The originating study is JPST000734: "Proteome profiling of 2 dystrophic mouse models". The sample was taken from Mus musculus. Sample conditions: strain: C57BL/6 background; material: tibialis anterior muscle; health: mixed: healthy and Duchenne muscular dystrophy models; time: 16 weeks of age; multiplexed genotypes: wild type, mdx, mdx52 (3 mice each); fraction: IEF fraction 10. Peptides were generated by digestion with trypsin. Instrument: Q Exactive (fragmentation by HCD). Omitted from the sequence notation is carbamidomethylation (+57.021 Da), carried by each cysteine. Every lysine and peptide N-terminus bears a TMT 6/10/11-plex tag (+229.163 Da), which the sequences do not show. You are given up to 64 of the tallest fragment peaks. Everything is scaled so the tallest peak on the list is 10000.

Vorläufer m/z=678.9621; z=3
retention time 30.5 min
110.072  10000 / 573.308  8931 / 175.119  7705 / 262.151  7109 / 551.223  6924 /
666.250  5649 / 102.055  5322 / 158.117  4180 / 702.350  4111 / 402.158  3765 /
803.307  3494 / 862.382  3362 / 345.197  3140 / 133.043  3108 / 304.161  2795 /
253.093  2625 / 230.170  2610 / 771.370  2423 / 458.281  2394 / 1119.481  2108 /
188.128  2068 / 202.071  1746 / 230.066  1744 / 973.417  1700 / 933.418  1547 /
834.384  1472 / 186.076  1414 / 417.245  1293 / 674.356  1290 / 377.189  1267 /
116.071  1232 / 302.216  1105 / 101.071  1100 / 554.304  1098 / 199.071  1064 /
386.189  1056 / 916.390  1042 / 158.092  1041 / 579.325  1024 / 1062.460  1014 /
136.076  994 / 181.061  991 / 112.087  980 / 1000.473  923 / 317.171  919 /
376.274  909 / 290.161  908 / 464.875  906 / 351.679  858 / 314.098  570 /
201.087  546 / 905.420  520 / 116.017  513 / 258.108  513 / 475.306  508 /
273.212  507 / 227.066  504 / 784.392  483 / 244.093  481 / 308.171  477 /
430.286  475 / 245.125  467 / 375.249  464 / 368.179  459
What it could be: {"DLDECAEGLHDCESR": "99%"}
Modified residues: only the fixed ones; Formula: C77[13C]4H128N23[15N]O33S2; Theoretical neutral mass: 2033.8622 Da; Matched intensity: 71%; Bonds covered: 13 of 14; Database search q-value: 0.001; Source protein: Fibrillin-2 (Fbn2, Q61555); Species: Mus musculus; Neutral mass: 2033.864 Da
Explained peaks: Imm-E = 102.055; Imm-H = 110.072; Imm-R-NH3 = 112.087; Imm-C(cam) = 133.043; y1-NH3 = 158.092; y1 = 175.119; internal-AE = 201.087; tag ion = 230.170; y2-NH3 = 245.125; internal-HD = 253.093; internal-AEG = 258.108; y2 = 262.151; internal-GLH = 308.171; b1 = 345.197; y6^2 = 402.158; a2 = 430.286; b2 = 458.281; y4 = 551.223; b3 = 573.308; y5 = 666.250; a4 = 674.356; b4 = 702.350; y6 = 803.307; a5 = 834.384; b5 = 862.382; a6 = 905.420; y7 = 916.390; b6 = 933.418; y8 = 973.417; b7 = 1062.460; b8 = 1119.481